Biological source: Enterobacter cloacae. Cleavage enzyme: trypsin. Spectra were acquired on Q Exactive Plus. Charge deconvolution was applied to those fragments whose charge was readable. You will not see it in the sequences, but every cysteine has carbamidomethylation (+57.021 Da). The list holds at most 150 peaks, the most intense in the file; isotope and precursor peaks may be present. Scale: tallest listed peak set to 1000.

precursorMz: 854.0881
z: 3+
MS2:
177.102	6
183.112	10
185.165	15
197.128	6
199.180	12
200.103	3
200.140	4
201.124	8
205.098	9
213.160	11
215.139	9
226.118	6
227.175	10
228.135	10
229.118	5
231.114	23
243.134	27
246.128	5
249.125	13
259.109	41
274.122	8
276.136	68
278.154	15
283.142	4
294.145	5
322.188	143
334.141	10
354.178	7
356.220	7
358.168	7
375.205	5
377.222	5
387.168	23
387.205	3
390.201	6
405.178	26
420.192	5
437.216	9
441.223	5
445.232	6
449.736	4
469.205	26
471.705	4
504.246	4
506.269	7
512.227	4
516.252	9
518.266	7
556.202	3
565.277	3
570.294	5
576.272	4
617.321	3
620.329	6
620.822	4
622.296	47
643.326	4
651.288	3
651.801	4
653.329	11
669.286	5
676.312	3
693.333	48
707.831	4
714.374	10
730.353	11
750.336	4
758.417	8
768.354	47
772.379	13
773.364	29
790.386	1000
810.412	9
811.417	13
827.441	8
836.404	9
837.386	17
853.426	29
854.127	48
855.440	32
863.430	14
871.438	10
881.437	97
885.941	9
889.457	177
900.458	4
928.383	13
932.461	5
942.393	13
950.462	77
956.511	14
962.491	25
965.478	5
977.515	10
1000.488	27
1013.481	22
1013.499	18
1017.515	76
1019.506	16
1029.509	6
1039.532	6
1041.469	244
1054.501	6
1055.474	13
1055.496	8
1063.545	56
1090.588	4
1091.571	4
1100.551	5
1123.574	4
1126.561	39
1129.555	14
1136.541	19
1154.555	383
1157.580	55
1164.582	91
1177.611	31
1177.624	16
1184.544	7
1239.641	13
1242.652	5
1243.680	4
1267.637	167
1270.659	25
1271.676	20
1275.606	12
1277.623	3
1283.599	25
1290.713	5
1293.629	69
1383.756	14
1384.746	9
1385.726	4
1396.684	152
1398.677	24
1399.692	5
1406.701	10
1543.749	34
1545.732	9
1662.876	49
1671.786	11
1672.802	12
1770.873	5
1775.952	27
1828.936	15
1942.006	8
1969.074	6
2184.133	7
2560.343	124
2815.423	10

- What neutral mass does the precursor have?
  Evaluating 3 × (m/z − 1.00728) gives 2559.242 Da.

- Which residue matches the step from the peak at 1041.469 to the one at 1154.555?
  Gap of 113.086 observed, consistent with residue mass 113.084 for leucine or isoleucine (L/I).

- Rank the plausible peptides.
  IVTSHDDICLIEFQVPAGQDFR
Confidence in the match: 99%

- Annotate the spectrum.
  [(322.188, "y2"), (437.216, "y3"), (565.277, "y4"), (283.142, "y4++"), (622.296, "y5"), (693.333, "y6"), (790.386, "y7"), (889.457, "y8"), (445.232, "y8++"), (1017.515, "y9"), (1164.582, "y10"), (1293.629, "y11"), (1406.701, "y12"), (213.160, "b2"), (653.329, "b6"), (768.354, "b7"), (881.437, "b8"), (441.223, "b8++"), (1041.469, "b9"), (1154.555, "b10"), (1267.637, "b11"), (1396.684, "b12"), (1543.749, "b13"), (772.379, "b13++"), (836.404, "b14++"), (1770.873, "b15"), (885.941, "b15++"), (420.192, "y3-NH3"), (676.312, "y6-NH3"), (773.364, "y7-NH3"), (871.438, "y8-H2O"), (1000.488, "y9-NH3"), (1275.606, "y11-H2O"), (750.336, "b7-H2O"), (863.430, "b8-H2O"), (1136.541, "b10-H2O"), (185.165, "a2"), (1013.481, "a9"), (1126.561, "a10"), (1239.641, "a11"), (183.112, "internal VT-H2O"), (197.128, "internal VP"), (199.180, "internal LI-CO"), (200.140, "internal QV-CO"), (201.124, "internal VT"), (215.139, "internal IE-CO"), (226.118, "internal PAG"), (227.175, "internal LI"), (228.135, "internal QV"), (229.118, "internal DI"), (243.134, "internal IE"), (246.128, "internal IC-CO"), (274.122, "internal IC"), (276.136, "internal FQ"), (354.178, "internal PAGQ"), (356.220, "internal LIE"), (375.205, "internal FQV"), (387.168, "internal EFQ-H2O"), (387.205, "internal ICL"), (390.201, "internal IEF"), (405.178, "internal EFQ"), (469.205, "internal PAGQD"), (504.246, "internal EFQV"), (516.252, "internal CLIE"), (518.266, "internal IEFQ")]

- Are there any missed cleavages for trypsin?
  Zero missed sites.

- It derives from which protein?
  Bifunctional aspartokinase/homoserine dehydrogenase (HWQ14_05685, A0A7H8UEK3), residues 310 to 331.